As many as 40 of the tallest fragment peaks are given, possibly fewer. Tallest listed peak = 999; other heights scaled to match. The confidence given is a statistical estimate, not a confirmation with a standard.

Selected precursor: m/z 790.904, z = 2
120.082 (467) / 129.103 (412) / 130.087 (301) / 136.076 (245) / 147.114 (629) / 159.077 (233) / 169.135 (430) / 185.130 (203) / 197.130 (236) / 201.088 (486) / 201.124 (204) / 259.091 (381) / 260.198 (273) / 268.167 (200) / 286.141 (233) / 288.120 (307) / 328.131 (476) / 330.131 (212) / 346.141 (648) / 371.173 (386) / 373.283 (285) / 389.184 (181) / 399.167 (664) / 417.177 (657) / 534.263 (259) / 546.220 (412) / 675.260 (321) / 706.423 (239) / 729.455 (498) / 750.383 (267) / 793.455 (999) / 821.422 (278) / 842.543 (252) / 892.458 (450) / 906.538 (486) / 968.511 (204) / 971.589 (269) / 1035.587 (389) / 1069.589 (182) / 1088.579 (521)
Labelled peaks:
- imm(F), 120.082
- y1-H2O, 129.103
- y1-NH3, 130.087
- y1, 147.114
- int. SA, 159.077
- int. AE, 201.088
- int. IS, 201.124
- y2, 260.198
- int. SAE, 288.120
- b3-H2O, 328.131
- int. AEE, 330.131
- b3, 346.141
- y3, 373.283
- a4, 389.184
- b4-H2O, 399.167
- b4, 417.177
- b5, 546.220
- b6, 675.260
- y6, 706.423
- y7-CH4SO, 729.455
- y7, 793.455
- y8-CH4SO, 842.543
- y8, 906.538
- y9-CH4SO, 971.589
- y9, 1035.587
Interpretation: [Gln->pyro-Glu]-QFSAEEISSM[Oxidation]VLIK (prob. 99%)
Formula: C70H113N15O24S; Calculated mass: 1579.7804 Da; Backbone bonds with an ion: 9 of 13; Residues whose order the peaks leave open: Q1-S3, S9-V11

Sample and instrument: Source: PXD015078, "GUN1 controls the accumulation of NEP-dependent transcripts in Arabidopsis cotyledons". The biological source of the sample is Arabidopsis thaliana. Conditions of this sample: strain: Col-0; genotype: wild type; material: seedlings (cotyledons); treatment: lincomycin; time: 6 days after sowing; extract: soluble protein fraction. Protease: trypsin. The instrument was Q Exactive.